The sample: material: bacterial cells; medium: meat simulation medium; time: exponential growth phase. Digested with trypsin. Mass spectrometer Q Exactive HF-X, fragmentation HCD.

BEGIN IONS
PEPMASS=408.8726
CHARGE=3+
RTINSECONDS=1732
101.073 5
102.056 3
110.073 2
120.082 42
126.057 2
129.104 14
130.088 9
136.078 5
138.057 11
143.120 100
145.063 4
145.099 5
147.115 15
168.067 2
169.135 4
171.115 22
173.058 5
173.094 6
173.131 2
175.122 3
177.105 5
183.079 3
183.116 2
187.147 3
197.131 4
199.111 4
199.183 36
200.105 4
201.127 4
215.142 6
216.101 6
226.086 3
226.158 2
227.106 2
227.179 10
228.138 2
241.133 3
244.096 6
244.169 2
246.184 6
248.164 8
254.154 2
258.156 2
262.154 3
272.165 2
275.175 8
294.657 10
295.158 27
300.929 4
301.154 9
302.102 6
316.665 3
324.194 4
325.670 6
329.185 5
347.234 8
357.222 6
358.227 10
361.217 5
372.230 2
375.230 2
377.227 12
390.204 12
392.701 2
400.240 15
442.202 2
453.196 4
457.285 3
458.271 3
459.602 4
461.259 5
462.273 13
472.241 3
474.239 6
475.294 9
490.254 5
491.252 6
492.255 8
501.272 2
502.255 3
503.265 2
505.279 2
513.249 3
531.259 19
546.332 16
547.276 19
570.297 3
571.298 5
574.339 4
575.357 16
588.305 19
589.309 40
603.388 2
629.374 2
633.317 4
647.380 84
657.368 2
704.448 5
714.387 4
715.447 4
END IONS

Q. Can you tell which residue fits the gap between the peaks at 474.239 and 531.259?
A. Peak-to-peak difference 57.020; matches glycine (G), residue mass 57.021.

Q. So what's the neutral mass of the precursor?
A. Multiplying (m/z − 1.00728) by 3 gives a neutral mass of 1223.596 Da.

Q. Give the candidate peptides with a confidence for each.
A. TRSEGFGDEVK
Estimated probability: 99%

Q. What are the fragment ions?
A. 102.06 (Imm-E), 120.08 (Imm-F), 129.10 (y1-H2O), 130.09 (y1-NH3), 147.12 (y1), 241.13 (b2-NH3), 246.18 (y2), 258.16 (b2), 357.22 (y3-H2O), 375.23 (y3), 472.24 (y4-H2O), 474.24 (b4), 490.25 (y4), 503.27 (a5), 513.25 (b5-H2O), 531.26 (b5), 547.28 (y5)

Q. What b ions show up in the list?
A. b2, b4 and b5.

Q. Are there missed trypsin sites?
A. Yes: after R2 (1 in all).

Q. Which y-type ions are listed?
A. y1, y2, y3, y4 and y5.